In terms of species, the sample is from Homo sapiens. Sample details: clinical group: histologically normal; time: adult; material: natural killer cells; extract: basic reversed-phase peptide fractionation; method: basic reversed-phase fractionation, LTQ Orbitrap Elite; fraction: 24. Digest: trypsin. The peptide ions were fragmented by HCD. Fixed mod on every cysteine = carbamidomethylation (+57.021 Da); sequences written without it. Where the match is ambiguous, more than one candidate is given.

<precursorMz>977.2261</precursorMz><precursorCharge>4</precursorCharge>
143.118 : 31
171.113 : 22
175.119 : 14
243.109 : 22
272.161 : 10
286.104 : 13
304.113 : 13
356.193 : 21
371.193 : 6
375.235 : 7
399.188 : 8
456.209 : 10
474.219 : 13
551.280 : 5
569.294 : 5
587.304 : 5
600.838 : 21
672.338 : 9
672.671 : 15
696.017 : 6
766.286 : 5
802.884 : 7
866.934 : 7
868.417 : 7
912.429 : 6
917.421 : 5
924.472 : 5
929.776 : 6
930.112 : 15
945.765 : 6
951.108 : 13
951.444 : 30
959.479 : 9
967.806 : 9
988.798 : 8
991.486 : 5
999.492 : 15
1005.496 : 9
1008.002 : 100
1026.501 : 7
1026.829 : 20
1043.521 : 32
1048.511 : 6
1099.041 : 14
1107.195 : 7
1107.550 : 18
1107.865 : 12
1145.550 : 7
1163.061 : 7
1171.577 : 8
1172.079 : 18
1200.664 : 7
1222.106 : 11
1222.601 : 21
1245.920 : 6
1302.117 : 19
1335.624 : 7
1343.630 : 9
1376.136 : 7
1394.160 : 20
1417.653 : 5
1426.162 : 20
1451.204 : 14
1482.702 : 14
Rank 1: AVTDSINQLITM(ox)CTQQAPGQKECDNALRELETVR [secure]
PTMs: oxidation on M12
Intensity explained: 83%
Cleavages seen: 20 of 33
Protein match: Talin-1 (TLN1, Q9Y490)
Residues: 1341-1374
Precursor neutral mass: 3904.875 Da
Residues whose order the peaks leave open: A1-V2, D4-S5, N7-Q8, G19-Q20, E22-D24, N25-E31, T32-V33
Matched peaks:
143.118 : 31 [a2]
171.113 : 22 [b2]
175.119 : 14 [y1]
243.109 : 22 [internal NQ]
272.161 : 10 [b3]
286.104 : 13 [internal TDS-18]
304.113 : 13 [internal TDS]
356.193 : 21 [internal INQ]
371.193 : 6 [unknown]
375.235 : 7 [y3]
399.188 : 8 [unknown]
456.209 : 10 [b5-18]
474.219 : 13 [b5]
551.280 : 5 [unknown]
569.294 : 5 [b6-18]
587.304 : 5 [b6]
600.838 : 21 [y10(2+)]
672.338 : 9 [y17(3+)]
672.671 : 15 [y17(3+) iso1]
696.017 : 6 [y18(3+)]
766.286 : 5 [unknown]
802.884 : 7 [y13(2+)]
866.934 : 7 [y14(2+)]
868.417 : 7 [y22(3+)]
912.429 : 6 [unknown]
917.421 : 5 [y23(3+)]
924.472 : 5 [b9-18]
929.776 : 6 [unknown]
930.112 : 15 [unknown]
945.765 : 6 [unknown]
951.108 : 13 [y24(3+)]
951.444 : 30 [y24(3+) iso1]
959.479 : 9 [y16(2+)]
967.806 : 9 [unknown]
988.798 : 8 [y25(3+)]
991.486 : 5 [unknown]
999.492 : 15 [y17-17(2+)]
1005.496 : 9 [unknown]
1008.002 : 100 [y17(2+)]
1026.501 : 7 [y26(3+)]
1026.829 : 20 [y26(3+) iso1]
1043.521 : 32 [y18(2+)]
1048.511 : 6 [unknown]
1099.041 : 14 [y19-17(2+)]
1107.195 : 7 [y28(3+)]
1107.550 : 18 [y19(2+)]
1107.865 : 12 [unknown]
1145.550 : 7 [unknown]
1163.061 : 7 [y20-17(2+)]
1171.577 : 8 [y20(2+)]
1172.079 : 18 [y20(2+) iso1]
1200.664 : 7 [y10]
1222.106 : 11 [y21(2+)]
1222.601 : 21 [y21(2+) iso1]
1245.920 : 6 [y32(3+)]
1302.117 : 19 [y22(2+)]
1335.624 : 7 [unknown]
1343.630 : 9 [unknown]
1376.136 : 7 [unknown]
1394.160 : 20 [y24-64(2+)]
1417.653 : 5 [y24-17(2+)]
1426.162 : 20 [y24(2+)]
1451.204 : 14 [unknown]
1482.702 : 14 [y25(2+)]